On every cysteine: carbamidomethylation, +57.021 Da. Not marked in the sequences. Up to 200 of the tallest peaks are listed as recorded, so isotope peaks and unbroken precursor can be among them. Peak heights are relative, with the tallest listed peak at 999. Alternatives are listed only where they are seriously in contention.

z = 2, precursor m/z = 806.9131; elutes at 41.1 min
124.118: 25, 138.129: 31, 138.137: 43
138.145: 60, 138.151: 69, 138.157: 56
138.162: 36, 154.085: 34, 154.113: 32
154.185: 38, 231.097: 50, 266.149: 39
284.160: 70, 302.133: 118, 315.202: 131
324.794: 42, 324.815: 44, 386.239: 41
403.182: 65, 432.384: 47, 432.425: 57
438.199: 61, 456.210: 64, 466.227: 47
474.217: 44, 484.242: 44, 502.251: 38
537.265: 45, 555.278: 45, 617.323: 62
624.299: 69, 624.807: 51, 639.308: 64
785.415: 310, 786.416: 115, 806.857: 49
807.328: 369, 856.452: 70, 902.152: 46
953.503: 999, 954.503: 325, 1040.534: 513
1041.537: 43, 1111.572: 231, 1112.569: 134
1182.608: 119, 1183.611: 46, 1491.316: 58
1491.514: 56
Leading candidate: VTTEAASPAPASGSAPAK
Reliability: 99%
Theoretical neutral mass: 1611.8104 Da
Error: +0.8 ppm
Backbone bonds with an ion: 9 of 17
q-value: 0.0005
From protein: HMG-I/Y protein HMGa (HMGa, A0A9R1KT80)
Residues the ladder does not order: V1-E4, P10-A11, S12-S14, P16-K18
Annotation: 231.097 int. TE | 266.149 int. PAP | 284.160 b3-H2O | 302.133 int. TEA | 315.202 y3 | 386.239 y4 | 403.182 int. TTEA | 484.242 b5-H2O | 502.251 b5 | 555.278 b6-H2O | 617.323 y7 | 785.415 y9 | 786.416 y9 iso1 | 856.452 y10 | 953.503 y11 | 954.503 y11 iso1 | 1040.534 y12 | 1041.537 y12 iso1 | 1111.572 y13 | 1112.569 y13 iso1 | 1182.608 y14 | 1183.611 y14 iso1

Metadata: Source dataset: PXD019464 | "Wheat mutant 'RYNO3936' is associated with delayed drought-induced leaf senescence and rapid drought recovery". The sample analysed here came from Triticum aestivum. Experimental condition: material: leaf. Proteolysis was carried out with trypsin. Source instrument: Orbitrap Fusion.